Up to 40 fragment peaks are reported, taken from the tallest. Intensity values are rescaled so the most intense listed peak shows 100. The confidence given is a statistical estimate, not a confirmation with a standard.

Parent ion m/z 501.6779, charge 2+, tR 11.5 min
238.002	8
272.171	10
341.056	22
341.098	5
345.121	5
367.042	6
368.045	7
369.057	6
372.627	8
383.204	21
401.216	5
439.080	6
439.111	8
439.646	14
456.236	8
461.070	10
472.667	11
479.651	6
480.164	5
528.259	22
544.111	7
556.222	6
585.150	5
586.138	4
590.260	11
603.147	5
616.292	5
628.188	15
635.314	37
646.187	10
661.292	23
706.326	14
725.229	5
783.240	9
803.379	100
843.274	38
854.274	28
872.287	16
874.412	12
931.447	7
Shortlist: {"ADQAYEPR plus an iron(III) ion in place of three protons (+52.911 Da), site not determined": "90%"}
From protein: Large ribosomal subunit protein uL5 (rplE, B8H4E6); Residues: 2-9; Neutral mass: 1001.341 Da
Matched peaks:
635.314,y5
383.204,y3-H2O
272.171,y2
368.045,b3
439.080,b4
401.216,y3

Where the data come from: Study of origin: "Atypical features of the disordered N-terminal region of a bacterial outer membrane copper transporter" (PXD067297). Source species: Caulobacter vibrioides NA1000. Conditions of this sample: strain: NA1000; medium: PYE. The protease here was trypsin. Measurements were performed with timsTOF Pro as the instrument.